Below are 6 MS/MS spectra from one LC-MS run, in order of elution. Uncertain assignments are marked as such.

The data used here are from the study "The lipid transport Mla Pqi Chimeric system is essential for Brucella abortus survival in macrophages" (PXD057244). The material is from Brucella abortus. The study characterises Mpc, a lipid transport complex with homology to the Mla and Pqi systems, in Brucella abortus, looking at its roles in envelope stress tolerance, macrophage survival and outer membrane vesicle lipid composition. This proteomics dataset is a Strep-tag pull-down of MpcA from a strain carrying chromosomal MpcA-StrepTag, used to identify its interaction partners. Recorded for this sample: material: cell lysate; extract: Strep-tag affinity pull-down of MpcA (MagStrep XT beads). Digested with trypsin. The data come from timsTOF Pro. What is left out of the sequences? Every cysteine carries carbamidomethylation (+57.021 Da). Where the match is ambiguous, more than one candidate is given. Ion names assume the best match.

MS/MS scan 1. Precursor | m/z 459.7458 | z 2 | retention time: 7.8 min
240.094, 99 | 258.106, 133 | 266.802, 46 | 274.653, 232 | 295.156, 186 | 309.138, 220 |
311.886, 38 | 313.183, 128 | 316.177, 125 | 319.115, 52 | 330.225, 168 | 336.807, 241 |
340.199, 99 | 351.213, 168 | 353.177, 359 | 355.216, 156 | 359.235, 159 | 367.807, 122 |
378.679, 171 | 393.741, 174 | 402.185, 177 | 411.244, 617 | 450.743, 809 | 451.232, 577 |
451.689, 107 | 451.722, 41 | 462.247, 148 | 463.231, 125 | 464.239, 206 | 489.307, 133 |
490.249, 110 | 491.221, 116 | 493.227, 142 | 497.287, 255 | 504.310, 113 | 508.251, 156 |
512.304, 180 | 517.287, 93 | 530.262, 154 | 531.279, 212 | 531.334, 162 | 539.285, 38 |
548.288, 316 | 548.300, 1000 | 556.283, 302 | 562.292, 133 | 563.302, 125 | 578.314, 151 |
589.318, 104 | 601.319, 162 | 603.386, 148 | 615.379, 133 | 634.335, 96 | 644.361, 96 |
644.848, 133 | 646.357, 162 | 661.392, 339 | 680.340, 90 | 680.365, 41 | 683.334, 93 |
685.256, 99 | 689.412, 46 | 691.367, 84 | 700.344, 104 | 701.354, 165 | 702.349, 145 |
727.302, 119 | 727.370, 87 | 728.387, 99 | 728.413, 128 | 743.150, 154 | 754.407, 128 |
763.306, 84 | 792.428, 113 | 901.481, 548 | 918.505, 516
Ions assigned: y3 411.244 | y4 548.300 | y4 2+ 274.653 | y5 661.392 | b2 258.106 | b4 508.251 | y2-NH3 295.156 | y4-NH3 531.279 | y5-NH3 644.361 | b2-H2O 240.094 | b3-H2O 353.177 | b4-H2O 490.249 | b4-NH3 491.221 | b5-H2O 589.318 | precursor-H2O 2+ 450.743 | precursor-NH3 2+ 451.232
Suggested sequence: QEIHVHR 75%
Measured neutral mass: 917.477 Da

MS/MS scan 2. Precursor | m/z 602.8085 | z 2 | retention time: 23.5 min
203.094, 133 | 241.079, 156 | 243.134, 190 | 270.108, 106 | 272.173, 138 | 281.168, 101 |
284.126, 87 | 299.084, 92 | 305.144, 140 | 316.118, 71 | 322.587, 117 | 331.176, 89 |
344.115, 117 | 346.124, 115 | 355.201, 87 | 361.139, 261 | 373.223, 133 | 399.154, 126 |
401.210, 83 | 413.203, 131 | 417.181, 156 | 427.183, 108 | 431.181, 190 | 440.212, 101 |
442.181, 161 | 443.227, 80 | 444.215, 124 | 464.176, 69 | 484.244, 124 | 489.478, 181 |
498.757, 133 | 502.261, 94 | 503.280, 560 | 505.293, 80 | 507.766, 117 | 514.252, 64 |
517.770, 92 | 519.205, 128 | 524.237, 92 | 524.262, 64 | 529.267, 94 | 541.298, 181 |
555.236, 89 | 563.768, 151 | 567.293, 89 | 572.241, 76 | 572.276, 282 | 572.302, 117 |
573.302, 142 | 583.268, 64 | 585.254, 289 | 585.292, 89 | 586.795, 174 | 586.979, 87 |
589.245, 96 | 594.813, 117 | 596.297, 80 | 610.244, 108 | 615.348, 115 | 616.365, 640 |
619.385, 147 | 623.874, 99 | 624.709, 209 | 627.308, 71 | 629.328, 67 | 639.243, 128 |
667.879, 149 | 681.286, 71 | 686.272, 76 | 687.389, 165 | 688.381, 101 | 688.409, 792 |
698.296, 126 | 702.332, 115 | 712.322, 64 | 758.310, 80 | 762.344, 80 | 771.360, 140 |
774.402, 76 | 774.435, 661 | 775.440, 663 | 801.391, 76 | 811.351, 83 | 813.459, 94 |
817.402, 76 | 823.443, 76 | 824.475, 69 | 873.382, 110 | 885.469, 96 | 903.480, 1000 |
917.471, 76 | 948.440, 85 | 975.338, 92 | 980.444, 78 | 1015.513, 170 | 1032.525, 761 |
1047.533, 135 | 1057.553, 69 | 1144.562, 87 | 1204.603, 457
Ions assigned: y5 503.280 | y6 616.365 | y8 774.435 | y9 903.480 | y10 1032.525 | y11 2+ 567.293 | b4 431.181 | b6 589.245 | b7 702.332 | y9-H2O 885.469 | y10-NH3 1015.513 | y10-H2O 2+ 507.766 | b3-H2O 284.126 | precursor 1204.603 | int EES 346.124 | y8 iso1 775.440
Suggested sequence: ATEESAIADAVK 99%
Backbone bonds with an ion: 6 of 11 | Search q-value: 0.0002 | Organism: Brucella abortus | Measured neutral mass: 1203.602 Da

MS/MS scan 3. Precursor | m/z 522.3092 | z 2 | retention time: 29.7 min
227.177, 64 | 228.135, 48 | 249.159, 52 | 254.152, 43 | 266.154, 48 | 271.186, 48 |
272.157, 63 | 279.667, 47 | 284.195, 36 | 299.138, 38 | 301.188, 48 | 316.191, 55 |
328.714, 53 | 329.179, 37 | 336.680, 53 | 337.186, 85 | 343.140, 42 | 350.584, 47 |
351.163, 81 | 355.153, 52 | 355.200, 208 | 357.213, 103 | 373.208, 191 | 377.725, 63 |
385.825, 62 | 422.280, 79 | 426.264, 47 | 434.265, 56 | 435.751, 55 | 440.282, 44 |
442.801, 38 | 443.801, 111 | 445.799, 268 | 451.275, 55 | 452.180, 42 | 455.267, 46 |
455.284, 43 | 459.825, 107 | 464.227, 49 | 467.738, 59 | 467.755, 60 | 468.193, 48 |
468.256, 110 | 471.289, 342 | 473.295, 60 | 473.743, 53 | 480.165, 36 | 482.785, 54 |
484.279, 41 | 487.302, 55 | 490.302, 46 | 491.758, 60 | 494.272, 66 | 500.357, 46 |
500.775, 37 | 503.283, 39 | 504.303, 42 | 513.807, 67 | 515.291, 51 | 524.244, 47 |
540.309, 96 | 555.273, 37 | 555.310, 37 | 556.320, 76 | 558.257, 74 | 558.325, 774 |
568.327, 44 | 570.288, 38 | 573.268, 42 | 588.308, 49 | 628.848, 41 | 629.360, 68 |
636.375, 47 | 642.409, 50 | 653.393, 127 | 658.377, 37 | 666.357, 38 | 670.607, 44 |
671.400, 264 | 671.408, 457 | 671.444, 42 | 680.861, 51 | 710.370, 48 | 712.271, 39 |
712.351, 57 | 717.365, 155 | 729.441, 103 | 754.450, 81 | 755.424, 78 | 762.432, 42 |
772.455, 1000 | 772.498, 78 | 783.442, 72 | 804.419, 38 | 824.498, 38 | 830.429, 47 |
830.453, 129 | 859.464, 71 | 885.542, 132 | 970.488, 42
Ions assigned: y4 471.289 | y5 558.325 | y5 2+ 279.667 | y6 671.408 | y7 772.455 | y8 885.542 | b3 272.157 | b4 373.208 | y3-NH3 357.213 | y5-H2O 540.309 | y6-H2O 653.393 | y7-H2O 754.450 | y7-NH3 755.424 | y7-H2O 2+ 377.725 | y8-H2O 2+ 434.265 | b3-H2O 254.152 | b4-H2O 355.200 | b6-H2O 555.310 | int NL 228.135
Suggested sequence: GTLTISPNLK 99%
Backbone bonds with an ion: 5 of 9 | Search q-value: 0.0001 | Organism: Brucella abortus | Measured neutral mass: 1042.604 Da

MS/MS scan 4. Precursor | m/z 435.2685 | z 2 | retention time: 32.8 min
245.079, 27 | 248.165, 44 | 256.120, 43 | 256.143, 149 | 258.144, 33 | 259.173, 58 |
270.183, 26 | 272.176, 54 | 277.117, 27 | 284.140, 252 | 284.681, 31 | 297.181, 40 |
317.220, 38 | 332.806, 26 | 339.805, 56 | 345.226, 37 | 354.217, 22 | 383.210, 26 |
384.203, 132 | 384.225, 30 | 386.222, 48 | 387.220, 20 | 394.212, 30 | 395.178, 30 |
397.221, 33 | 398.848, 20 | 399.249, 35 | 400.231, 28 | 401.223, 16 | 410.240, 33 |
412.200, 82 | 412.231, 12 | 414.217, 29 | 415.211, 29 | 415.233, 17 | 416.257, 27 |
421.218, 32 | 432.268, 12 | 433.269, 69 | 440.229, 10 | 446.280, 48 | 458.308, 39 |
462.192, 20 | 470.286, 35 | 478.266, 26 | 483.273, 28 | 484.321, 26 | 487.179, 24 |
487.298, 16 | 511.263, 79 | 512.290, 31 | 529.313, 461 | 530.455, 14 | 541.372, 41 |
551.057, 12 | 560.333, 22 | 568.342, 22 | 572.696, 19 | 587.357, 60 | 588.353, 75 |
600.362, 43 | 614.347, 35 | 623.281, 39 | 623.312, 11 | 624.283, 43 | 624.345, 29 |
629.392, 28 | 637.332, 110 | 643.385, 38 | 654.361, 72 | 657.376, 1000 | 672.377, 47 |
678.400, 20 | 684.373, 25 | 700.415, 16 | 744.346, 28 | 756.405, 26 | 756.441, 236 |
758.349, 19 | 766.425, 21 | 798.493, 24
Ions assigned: y3 432.268 | y4 529.313 | y5 600.362 | y6 657.376 | y7 756.441 | b3 270.183 | b6 624.345 | y3-NH3 415.233 | y4-NH3 512.290 | int PWV 383.210 | int GAPW 412.200
Suggested sequence: LVGAPWVK 99%
Backbone bonds with an ion: 6 of 7 | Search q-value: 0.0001 | Organism: Brucella abortus | Measured neutral mass: 868.522 Da

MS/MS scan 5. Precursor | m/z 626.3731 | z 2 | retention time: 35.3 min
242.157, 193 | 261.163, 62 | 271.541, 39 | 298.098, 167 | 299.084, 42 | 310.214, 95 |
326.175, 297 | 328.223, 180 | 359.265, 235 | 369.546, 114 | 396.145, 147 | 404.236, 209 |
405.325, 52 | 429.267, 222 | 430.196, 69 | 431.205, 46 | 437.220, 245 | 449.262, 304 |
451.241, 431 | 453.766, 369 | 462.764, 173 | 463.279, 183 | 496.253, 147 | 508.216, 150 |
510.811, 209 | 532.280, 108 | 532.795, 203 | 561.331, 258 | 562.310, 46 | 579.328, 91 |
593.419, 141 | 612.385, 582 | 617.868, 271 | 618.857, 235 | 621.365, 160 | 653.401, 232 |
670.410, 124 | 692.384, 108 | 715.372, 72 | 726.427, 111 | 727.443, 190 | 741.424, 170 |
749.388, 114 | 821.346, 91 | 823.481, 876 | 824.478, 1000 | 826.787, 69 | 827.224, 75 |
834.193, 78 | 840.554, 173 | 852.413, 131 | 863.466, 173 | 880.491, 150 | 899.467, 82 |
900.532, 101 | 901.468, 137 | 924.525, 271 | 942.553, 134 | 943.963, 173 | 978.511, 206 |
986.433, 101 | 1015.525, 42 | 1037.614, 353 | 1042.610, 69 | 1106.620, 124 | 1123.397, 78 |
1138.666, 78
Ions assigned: y5 612.385 | y7 726.427 | y8 823.481 | y9 924.525 | y9 2+ 462.764 | y10 1037.614 | y11 1138.666 | b3 328.223 | b4 429.267 | y9-H2O 2+ 453.766 | b3-H2O 310.214 | precursor-NH3 2+ 617.868
Suggested sequence: ITLTPGGPQLVR 99%
Backbone bonds with an ion: 6 of 11 | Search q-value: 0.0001 | Organism: Brucella abortus | Measured neutral mass: 1250.732 Da

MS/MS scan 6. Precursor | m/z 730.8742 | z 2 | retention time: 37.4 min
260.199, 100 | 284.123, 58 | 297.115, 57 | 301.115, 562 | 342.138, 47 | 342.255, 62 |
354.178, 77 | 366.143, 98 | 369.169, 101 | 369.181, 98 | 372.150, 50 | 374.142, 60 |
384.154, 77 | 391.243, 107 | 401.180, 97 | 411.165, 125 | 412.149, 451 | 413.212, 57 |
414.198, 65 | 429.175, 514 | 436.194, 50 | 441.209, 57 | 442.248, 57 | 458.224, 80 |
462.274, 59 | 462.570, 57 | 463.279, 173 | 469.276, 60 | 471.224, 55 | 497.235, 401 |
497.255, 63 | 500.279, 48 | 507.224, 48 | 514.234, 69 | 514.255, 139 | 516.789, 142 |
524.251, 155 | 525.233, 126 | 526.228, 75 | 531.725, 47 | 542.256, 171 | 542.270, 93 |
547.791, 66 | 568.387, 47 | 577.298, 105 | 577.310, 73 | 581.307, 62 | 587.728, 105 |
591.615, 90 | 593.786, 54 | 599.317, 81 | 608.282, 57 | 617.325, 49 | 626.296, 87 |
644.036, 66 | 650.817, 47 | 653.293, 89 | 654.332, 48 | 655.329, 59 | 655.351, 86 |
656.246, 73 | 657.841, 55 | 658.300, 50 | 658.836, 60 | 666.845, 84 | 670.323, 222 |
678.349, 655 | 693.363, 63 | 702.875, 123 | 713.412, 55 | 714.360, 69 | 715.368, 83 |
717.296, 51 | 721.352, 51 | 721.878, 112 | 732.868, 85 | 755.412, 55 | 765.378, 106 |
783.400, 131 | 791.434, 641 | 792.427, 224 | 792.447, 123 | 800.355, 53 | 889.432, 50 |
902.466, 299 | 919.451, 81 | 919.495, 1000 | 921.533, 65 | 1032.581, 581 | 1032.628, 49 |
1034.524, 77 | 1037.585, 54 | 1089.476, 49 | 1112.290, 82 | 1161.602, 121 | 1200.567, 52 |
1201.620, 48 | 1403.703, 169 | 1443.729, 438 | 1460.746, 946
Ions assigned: y2 260.199 | y3 391.243 | y4 462.274 | y5 577.298 | y6 678.349 | y7 791.434 | y8 919.495 | y9 1032.581 | y9 2+ 516.789 | y10 1161.602 | y10 2+ 581.307 | y12 2+ 666.845 | y13 1403.703 | b5 429.175 | b6 542.256 | b7 670.323 | b8 783.400 | y8-NH3 902.466 | y12-H2O 2+ 657.841 | y13-H2O 2+ 693.363 | b5-H2O 411.165 | b5-NH3 412.149 | b6-H2O 524.251 | b6-NH3 525.233 | b7-NH3 653.293 | b8-H2O 765.378 | a5 401.180 | precursor-H2O 2+ 721.878 | precursor 1460.746 | int GNE 301.115 | int AGNE 372.150 | int GNEI 414.198 | int QLTD 458.224
Suggested sequence: GAGNEIQLTDAMLK 99%
Backbone bonds with an ion: 11 of 13 | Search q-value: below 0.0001 | Organism: Brucella abortus | Measured neutral mass: 1459.734 Da